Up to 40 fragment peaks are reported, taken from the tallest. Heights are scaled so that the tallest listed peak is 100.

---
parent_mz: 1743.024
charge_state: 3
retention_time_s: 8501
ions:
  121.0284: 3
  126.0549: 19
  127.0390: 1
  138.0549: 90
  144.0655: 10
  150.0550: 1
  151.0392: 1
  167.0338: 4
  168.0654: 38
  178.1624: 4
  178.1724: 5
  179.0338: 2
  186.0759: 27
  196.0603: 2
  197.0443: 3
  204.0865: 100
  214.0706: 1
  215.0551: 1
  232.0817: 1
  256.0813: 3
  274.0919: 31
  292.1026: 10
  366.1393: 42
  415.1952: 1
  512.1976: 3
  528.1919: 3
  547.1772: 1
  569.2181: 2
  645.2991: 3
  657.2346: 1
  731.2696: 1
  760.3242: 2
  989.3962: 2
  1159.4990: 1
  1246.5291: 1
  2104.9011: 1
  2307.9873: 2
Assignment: LDWLGN(+3122.12)C(+57.02)SGLNDDSYGYR, probability 90%
Intensity explained: 86%
Bond coverage: 6 of 17
From protein: Sodium/potassium-transporting ATPase subunit beta-1 (Atp1b1, P14094)
Taxon: Mus musculus
Neutral mass: 5226.050 Da
Peak annotations: 204.09 -> ox HexNAc; 138.05 -> ox HexNAc fragment; 366.14 -> ox HexHexNAc; 168.07 -> ox HexNAc-2H2O; 274.09 -> ox NeuAc-H2O; 186.08 -> ox HexNAc-H2O; 292.10 -> ox NeuAc; 144.07 -> ox HexNAc fragment; 645.30 -> y5; 512.20 -> ox HexHexNAcFuc; 528.19 -> ox Hex2HexNAc; 2307.99 -> Y1; 760.32 -> y6; 989.40 -> y8; 657.23 -> ox HexHexNAcNeuAc; 1159.50 -> y10; 2104.90 -> Y0; 1246.53 -> y11; 415.20 -> b3

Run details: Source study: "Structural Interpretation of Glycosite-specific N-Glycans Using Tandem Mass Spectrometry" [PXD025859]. The sample: organism: Mus musculus; material: brain; treatment: untreated; extract: C18 desalting, MAX then HILIC glycopeptide enrichment. Digestion: trypsin. Mass spectrometer Orbitrap Fusion Lumos, fragmentation HCD.